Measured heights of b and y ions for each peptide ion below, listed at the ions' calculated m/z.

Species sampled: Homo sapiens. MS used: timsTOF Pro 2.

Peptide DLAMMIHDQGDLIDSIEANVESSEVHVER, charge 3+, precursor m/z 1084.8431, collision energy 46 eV
BEGIN PEAKS
300.155, 100 <b3>
304.162, 63 <y2>
403.230, 84 <y3>
431.196, 32 <b4>
536.257, 59 <y9++>
540.289, 80 <y4>
562.236, 78 <b5>
614.260, 59 <b11++>
639.357, 43 <y5>
642.813, 29 <y11++>
670.802, 13 <b12++>
678.331, 42 <y12++>
727.344, 46 <b13++>
742.852, 27 <y13++>
768.400, 29 <y6>
784.858, 92 <b14++>
812.379, 15 <b7>
828.374, 13 <b15++>
842.910, 77 <y15++>
855.432, 34 <y7>
927.406, 29 <b8>
942.464, 15 <y8>
949.437, 13 <b17++>
956.966, 81 <y17++>
984.956, 25 <b18++>
1041.977, 77 <b19++>
1055.465, 33 <b9>
1071.506, 92 <y9>
1091.511, 76 <b20++>
1112.486, 38 <b10>
1156.033, 33 <b21++>
1170.575, 52 <y10>
1221.075, 58 <y22++>
1227.513, 65 <b11>
1284.618, 13 <y11>
1289.604, 65 <y23++>
1340.597, 13 <b12>
1346.146, 28 <y24++>
1355.655, 25 <y12>
1357.120, 95 <b25++>
1411.667, 30 <y25++>
1453.681, 25 <b13>
1484.698, 13 <y13>
1539.705, 15 <b28++>
1568.708, 13 <b14>
END PEAKS

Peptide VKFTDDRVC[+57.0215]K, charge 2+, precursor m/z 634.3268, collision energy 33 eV
BEGIN PEAKS
375.239, 32 <b3>
406.212, 37 <y3>
476.287, 61 <b4>
562.313, 67 <y4>
591.314, 29 <b5>
677.340, 48 <y5>
706.341, 81 <b6>
862.442, 33 <b7>
893.415, 64 <y7>
1040.483, 100 <y8>
END PEAKS

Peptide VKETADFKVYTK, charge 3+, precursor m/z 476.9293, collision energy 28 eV
BEGIN PEAKS
393.231, 56 <y6++>
411.224, 18 <y3>
458.261, 60 <b4>
460.248, 58 <b8++>
510.292, 100 <y4>
529.298, 31 <b5>
536.787, 72 <y9++>
601.309, 60 <y10++>
638.387, 67 <y5>
785.456, 44 <y6>
791.393, 14 <b7>
971.520, 54 <y8>
END PEAKS

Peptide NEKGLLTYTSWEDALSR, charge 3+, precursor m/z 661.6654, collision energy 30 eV
BEGIN PEAKS
378.716, 85 <b7++>
429.209, 8 <b4>
438.714, 23 <y7++>
446.272, 9 <y4>
482.230, 8 <y8++>
510.772, 9 <b9++>
542.293, 47 <b5>
561.299, 18 <y5>
690.342, 18 <y6>
756.425, 100 <b7>
876.421, 42 <y7>
919.488, 9 <b8>
963.453, 38 <y8>
1064.501, 42 <y9>
1107.568, 25 <b10>
END PEAKS

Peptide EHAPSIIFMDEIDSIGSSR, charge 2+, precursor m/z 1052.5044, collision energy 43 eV
BEGIN PEAKS
338.146, 100 <b3>
406.204, 15 <y4>
519.289, 36 <y5>
635.315, 33 <b6>
721.348, 42 <y7>
748.399, 19 <b7>
895.467, 42 <b8>
963.474, 91 <y9>
1078.501, 16 <y10>
1469.694, 15 <y13>
1585.720, 16 <b14>
END PEAKS